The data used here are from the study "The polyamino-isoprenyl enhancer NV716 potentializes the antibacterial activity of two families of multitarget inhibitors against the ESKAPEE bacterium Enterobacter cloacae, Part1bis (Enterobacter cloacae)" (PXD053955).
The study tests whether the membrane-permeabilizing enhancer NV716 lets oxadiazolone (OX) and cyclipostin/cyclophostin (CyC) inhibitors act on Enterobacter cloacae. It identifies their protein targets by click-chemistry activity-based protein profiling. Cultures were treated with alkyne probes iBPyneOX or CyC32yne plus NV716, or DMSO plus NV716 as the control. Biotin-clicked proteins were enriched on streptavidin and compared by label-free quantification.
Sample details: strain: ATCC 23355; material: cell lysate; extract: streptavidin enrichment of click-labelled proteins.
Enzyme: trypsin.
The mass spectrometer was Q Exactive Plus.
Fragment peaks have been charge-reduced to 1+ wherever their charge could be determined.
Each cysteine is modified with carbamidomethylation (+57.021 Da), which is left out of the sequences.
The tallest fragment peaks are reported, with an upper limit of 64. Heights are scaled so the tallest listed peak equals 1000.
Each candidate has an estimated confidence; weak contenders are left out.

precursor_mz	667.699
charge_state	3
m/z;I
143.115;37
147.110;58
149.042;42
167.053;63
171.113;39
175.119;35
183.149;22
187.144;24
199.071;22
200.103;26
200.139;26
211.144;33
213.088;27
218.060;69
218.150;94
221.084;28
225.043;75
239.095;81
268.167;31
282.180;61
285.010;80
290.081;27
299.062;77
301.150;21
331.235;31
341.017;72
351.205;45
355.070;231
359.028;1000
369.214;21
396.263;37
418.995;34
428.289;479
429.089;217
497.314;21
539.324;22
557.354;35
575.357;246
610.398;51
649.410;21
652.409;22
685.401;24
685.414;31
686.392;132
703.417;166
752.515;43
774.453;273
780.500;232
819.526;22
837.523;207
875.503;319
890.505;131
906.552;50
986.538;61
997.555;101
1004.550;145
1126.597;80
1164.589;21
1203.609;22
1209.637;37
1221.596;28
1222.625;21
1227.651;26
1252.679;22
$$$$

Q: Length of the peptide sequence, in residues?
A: Length: 19 residues.

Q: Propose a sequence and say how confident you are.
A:
- KPGLTLGIGCETAQFPLAK - confident

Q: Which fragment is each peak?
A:
147.11 → y1
171.11 → internal-GL
183.15 → internal-PL-CO
200.10 → internal-AQ
200.14 → y2-H2O
211.14 → internal-PL
218.06 → internal-GC
218.15 → y2
268.17 → internal-PGL
282.18 → internal-PLA
290.08 → internal-CE
301.15 → internal-TAQ
331.24 → y3
369.21 → internal-PGLT
396.26 → b4
428.29 → y4
497.31 → b5
539.32 → internal-PGLTLG
575.36 → y5
610.40 → b6
649.41 → b7-H2O
686.39 → y6-NH3
703.42 → y6
774.45 → y7
780.50 → b8
837.52 → b9
875.50 → y8
986.54 → y9-H2O
997.56 → b10
1004.55 → y9
1126.60 → b11
1164.59 → y10
1209.64 → b12-H2O
1221.60 → y11
1227.65 → b12

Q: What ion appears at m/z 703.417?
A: The ion y6 gives the peak at m/z 703.417; it corresponds to the last 6 residues (QFPLAK), charge 1+.

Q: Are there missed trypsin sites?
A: It has none.

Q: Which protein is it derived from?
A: Glutamate--cysteine ligase (gshA, A0A7H8UE14), residues 382 to 400.